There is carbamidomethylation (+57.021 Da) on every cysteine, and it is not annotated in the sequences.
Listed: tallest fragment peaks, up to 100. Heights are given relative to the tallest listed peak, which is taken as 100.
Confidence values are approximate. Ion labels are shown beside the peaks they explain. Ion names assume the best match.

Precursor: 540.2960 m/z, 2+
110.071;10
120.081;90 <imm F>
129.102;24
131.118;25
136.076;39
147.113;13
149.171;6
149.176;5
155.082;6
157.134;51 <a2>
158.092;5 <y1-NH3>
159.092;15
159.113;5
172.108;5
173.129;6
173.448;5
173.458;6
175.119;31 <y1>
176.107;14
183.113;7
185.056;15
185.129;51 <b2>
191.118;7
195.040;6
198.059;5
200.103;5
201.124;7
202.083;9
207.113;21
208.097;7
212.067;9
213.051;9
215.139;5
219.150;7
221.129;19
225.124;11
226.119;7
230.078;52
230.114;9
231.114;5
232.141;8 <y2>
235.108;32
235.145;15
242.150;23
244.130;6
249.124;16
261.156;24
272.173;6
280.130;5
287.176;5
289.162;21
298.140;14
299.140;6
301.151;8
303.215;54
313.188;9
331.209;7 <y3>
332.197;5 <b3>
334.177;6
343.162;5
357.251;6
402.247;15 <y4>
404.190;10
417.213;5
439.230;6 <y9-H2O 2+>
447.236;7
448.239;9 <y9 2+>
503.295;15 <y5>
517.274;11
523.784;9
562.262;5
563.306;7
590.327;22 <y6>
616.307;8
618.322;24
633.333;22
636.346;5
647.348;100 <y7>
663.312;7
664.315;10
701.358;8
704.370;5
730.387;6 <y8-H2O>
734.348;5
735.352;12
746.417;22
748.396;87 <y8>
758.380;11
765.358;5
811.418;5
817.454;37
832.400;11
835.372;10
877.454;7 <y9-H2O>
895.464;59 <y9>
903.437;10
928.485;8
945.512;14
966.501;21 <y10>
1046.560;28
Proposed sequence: LAFTGSTAVGR, 0.99
Modified residues: none
Theoretical neutral mass: 1078.5771 Da
Backbone bonds with an ion: 10 of 10
Source protein: Aldehyde dehydrogenase (NAD) family protein (aldA, D5RD92)
Species: Fusobacterium nucleatum
Precursor neutral mass: 1078.577 Da
Residues the ladder does not order: none
Probably co-isolated: DNLATDWNK, 2+, precursor 538.76. Ions: 147.113 = y1; 230.078 = b2; 261.156 = y2; 343.162 = b3; 447.236 = y3; 562.262 = y4; 663.312 = y5; 734.348 = y6

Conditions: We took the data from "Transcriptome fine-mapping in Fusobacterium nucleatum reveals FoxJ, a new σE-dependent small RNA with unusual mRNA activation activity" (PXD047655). Sample: Fusobacterium nucleatum subsp. nucleatum ATCC 23726. Recorded for this sample: strain: ATCC 23726; material: cells; genome: NZ_CP028109.1. The enzyme used for digestion was trypsin. Spectra were recorded on Orbitrap Fusion using HCD fragmentation.